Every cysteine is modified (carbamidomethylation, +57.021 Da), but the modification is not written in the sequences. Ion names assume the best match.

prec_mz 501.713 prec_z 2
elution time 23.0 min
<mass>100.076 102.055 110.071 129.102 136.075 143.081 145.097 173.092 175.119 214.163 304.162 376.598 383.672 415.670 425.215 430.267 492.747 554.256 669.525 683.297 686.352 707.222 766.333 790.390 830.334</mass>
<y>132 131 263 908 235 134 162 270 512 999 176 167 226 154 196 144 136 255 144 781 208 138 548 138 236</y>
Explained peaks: 175.12 = y1 | 425.22 = y3 | 554.26 = y4 | 683.30 = y5 | 830.33 = y6 | 415.67 = y6++ | 173.09 = b2 | 766.33 = y6-CH4SO | 383.67 = y6-CH4SO++ | 145.10 = a2 | 102.06 = imm. E | 136.08 = imm. Y
What it could be:
1. ATM(ox)EEYSR 99%
Modifications: oxidation on M3
Monoisotopic mass: 1001.4124 Da
Bond coverage: 5 of 7
Protein match: Unconventional myosin-X (Myo10, F8VQB6)
Protein positions: 116-123
Observed mass: 1001.411 Da

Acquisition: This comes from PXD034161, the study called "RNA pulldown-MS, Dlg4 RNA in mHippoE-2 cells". Species of origin: Mus musculus. Recorded for this sample: strain: mHippoE-2; material: hippocampal cell line lysate; extract: RNA pulldown, streptavidin-agarose, biotin elution. Digestion protease: trypsin. Instrument used: Q Exactive HF.